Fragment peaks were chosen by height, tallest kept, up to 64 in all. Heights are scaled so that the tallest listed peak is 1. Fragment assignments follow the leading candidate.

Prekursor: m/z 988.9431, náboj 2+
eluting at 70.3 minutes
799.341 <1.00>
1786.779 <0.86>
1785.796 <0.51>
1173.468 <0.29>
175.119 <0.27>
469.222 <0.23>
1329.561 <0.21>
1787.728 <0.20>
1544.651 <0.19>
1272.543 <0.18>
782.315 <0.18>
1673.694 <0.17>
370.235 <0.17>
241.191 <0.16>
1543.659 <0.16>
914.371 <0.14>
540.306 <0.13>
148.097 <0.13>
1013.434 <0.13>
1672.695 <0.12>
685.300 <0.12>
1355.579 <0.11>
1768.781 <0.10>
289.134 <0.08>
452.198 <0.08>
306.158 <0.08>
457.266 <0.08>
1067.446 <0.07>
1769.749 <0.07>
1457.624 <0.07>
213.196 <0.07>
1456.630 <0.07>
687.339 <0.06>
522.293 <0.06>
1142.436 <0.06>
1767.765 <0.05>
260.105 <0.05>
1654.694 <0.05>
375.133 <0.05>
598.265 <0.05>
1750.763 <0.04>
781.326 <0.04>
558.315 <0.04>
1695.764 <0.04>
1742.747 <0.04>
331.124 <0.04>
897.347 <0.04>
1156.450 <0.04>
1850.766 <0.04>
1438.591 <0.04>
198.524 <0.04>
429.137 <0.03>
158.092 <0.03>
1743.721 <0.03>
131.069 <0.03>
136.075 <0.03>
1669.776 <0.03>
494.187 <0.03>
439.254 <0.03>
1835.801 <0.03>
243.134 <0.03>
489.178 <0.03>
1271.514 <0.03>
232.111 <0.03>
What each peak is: 175.119 is y1; 306.158 is y2; 469.222 is y3; 598.265 is y4; 685.300 is y5; 799.341 is y6; 914.371 is y7; 1013.434 is y8; 1173.468 is y9; 1272.543 is y10; 241.191 is b2; 370.235 is b3; 457.266 is b4; 558.315 is b5; 158.092 is y1-NH3; 289.134 is y2-NH3; 452.198 is y3-NH3; 781.326 is y6-H2O; 782.315 is y6-NH3; 897.347 is y7-NH3; 1156.450 is y9-NH3; 1355.579 is y11-CH4SO; 1456.630 is y12-CH4SO; 1543.659 is y13-CH4SO; 1672.695 is y14-CH4SO; 439.254 is b4-H2O; 540.306 is b5-H2O; 687.339 is b6-H2O; 1654.694 is b14-NH3; 213.196 is a2; 232.111 is internal VC[+57.0215]-CO; 243.134 is internal LE; 260.105 is internal VC[+57.0215]; 331.124 is internal NSE; 375.133 is internal C[+57.0215]VD; 489.178 is internal C[+57.0215]VDN; 494.187 is internal NSEY; 136.075 is imm(Y); 1457.624 is y12-CH4SO 13C; 1544.651 is y13-CH4SO 13C; 1673.694 is y14-CH4SO 13C
Putative peptide: [+28.0313]-VLESTM[+15.9949]VC[+57.0215]VDNSEYMR, probability 0.90
Theoretical neutral mass: 1975.8689 Da | Intensity explained: 64% | Backbone bonds with an ion: 14 of 15 | Species: Mus musculus | Neutral mass: 1975.872 Da | Order not fixed by the main ion series: V1-L2

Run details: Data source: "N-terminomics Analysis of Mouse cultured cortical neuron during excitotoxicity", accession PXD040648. The sample material stems from Mus musculus. Proteolysis was carried out with trypsin. Instrument: LTQ Orbitrap; fragmentation: HCD.